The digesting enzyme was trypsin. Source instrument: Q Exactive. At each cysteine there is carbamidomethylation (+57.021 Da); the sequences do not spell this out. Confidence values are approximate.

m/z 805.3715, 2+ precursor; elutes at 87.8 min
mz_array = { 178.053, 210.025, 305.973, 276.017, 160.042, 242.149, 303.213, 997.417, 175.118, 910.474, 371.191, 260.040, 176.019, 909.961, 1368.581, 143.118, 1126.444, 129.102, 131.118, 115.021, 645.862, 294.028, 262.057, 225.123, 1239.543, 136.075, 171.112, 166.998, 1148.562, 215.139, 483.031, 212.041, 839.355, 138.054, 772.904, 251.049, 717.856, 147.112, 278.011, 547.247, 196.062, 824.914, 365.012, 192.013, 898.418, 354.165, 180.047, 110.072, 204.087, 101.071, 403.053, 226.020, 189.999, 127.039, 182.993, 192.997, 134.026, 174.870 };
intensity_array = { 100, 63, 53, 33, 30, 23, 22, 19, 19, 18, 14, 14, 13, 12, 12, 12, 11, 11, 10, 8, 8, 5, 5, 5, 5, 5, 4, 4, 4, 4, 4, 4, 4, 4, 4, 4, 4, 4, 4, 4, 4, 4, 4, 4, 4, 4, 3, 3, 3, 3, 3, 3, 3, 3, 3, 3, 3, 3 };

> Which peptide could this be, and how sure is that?
LQELEGTYEENER
ID confidence: confident
Alternatives: n/a

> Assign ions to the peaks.
175.118 y1, 547.247 y4, 839.355 y6, 997.417 y8, 1239.543 y10, 1368.581 y11, 242.149 b2, 371.191 b3, 225.123 b2-NH3, 354.165 b3-NH3, 101.071 imm Q, 136.075 imm Y

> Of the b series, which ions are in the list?
b2 and b3.

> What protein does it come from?
Laminin subunit beta-2 (LAMB2, P55268, Homo sapiens), residues 1752 to 1764; the same sequence is also encoded elsewhere (other genes: 1).